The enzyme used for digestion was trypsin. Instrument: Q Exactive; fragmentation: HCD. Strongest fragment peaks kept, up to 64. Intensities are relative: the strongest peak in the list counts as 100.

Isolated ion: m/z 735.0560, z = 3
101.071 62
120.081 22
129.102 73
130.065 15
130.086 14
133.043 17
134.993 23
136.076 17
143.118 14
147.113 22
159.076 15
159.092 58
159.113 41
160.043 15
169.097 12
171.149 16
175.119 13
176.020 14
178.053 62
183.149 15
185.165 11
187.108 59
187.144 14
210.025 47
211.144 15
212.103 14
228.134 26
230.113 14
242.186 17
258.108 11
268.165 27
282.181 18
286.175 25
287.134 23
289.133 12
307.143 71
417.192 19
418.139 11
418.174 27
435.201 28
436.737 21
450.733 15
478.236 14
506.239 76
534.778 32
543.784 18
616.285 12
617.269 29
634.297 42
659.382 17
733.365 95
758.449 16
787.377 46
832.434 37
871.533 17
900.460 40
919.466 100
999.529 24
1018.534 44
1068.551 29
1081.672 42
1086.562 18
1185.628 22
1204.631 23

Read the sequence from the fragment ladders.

A neutral mass of 2202.146 Da follows from the precursor at m/z 735.0560 with charge 3+.

y series from the C-terminal end, starting value H2O + H+ (19.018):
y1 147.113: +128.095 = K
y2 307.143: +160.030 = C(+57.02)
y3 435.201: +128.058 = Q
y4 506.239: +71.038 = A
y5 634.297: +128.058 = Q
y6 733.365: +99.068 = V
y7 832.434: +99.069 = V
y8 919.466: +87.032 = S
y9 1018.534: +99.068 = V
y ion 1204.631: +186.097 = a gap that could be W, or S + V
What is left from the last y ion to MH+: 998.52 = a gap, not read here

b series, read from the N-terminus, starting from a proton (1.007):
b2 242.186: +241.179 = a gap that could be K + L/I
b ion 787.377: +545.191 = a gap, not read here
b ion 900.460: +113.083 = L/I
b ion 999.529: +99.069 = V
b ion 1086.562: +87.033 = S
b ion 1185.628: +99.066 = V

These singly charged ions give only part of the sequence: <gap 241.179><gap 545.191>LVSVVSVVQAQC[Carbamidomethyl]K. L stands for leucine or isoleucine, which have the same mass.

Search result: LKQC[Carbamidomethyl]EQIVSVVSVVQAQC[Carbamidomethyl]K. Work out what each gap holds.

Gap 241.179 -> LK (241.179)
Gap 545.191 -> QC[Carbamidomethyl]EQ (545.190)
Its calculated mass is 2202.150 Da, and the precursor gives 2202.146.

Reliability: firm, 99%
Peak annotations: 147.113 = y1, 307.143 = y2, 435.201 = y3, 506.239 = y4, 634.297 = y5, 733.365 = y6, 832.434 = y7, 919.466 = y8, 1018.534 = y9, 1204.631 = y11, 242.186 = b2, 787.377 = b6, 900.460 = b7, 450.733 = b7^2+, 999.529 = b8, 1086.562 = b9, 543.784 = b9^2+, 1185.628 = b10, 129.102 = y1-H2O, 130.086 = y1-NH3, 289.133 = y2-H2O, 417.192 = y3-H2O, 418.174 = y3-NH3, 617.269 = y5-NH3, 1068.551 = b9-H2O, 534.778 = b9-H2O^2+, 159.113 = internal VS-CO, 169.097 = internal VS-H2O, 187.108 = internal VS, 228.134 = internal VQ, 230.113 = internal EQ-CO, 258.108 = internal EQ, 268.165 = internal VSV-H2O, 286.175 = internal VSV, 418.139 = internal QC[Carbamidomethyl]E, 101.071 = imm. Q, 133.043 = imm. C(cam)